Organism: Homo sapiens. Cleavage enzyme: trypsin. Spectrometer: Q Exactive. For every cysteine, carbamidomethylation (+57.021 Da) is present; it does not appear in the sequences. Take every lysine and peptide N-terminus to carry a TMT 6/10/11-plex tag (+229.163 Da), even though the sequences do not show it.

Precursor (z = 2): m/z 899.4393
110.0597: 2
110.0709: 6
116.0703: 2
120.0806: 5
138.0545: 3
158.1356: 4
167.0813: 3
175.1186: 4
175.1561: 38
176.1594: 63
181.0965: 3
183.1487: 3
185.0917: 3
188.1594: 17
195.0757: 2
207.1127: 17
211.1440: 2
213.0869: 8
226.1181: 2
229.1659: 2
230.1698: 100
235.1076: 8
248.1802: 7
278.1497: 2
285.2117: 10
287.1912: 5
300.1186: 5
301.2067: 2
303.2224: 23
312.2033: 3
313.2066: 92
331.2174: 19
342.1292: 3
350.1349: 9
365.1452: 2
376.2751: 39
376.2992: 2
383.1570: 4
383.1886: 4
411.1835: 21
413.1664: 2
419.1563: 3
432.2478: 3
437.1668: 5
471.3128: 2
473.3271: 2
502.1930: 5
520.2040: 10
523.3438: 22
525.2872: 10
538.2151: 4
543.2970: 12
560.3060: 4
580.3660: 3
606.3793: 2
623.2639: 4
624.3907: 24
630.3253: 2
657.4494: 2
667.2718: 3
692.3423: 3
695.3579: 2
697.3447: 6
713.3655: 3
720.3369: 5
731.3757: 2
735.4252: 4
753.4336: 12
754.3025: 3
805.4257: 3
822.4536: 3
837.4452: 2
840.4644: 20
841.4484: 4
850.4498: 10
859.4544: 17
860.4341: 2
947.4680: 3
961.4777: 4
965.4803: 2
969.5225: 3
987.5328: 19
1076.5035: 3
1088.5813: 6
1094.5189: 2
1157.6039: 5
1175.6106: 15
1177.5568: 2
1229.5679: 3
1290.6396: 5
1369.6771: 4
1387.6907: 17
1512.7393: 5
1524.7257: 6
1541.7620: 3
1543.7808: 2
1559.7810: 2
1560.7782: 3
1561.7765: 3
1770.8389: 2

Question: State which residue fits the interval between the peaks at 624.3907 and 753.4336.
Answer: The gap comes to 129.0429. The residue that fits is glutamate (E), residue mass 129.0426.

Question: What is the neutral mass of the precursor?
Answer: That works out to 1796.864 Da: (m/z − 1.00728) × 2.

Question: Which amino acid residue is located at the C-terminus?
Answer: K, lysine.

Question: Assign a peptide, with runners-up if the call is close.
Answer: T[Phospho]PDSTFSETFK
Confidence: almost certain

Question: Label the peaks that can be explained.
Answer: 120.0806 = imm F; 230.1698 = whole tag; 300.1186 = int. PDS; 376.2751 = y1+; 383.1886 = a1+; 411.1835 = b1+; 523.3438 = y2+; 525.2872 = b3-H3PO4+; 606.3793 = y3-H2O+; 623.2639 = b3+; 624.3907 = y3+; 713.3655 = b5-H3PO4+; 735.4252 = y4-H2O+; 753.4336 = y4+; 822.4536 = y5-H2O+; 840.4644 = y5+; 850.4498 = parent-H3PO4++; 860.4341 = b6-H3PO4+; 947.4680 = b7-H3PO4+; 969.5225 = y6-H2O+; 987.5328 = y6+; 1076.5035 = b8-H3PO4+; 1088.5813 = y7+; 1157.6039 = y8-H2O+; 1175.6106 = y8+; 1177.5568 = b9-H3PO4+; 1290.6396 = y9+; 1369.6771 = y10-H2O+; 1387.6907 = y10+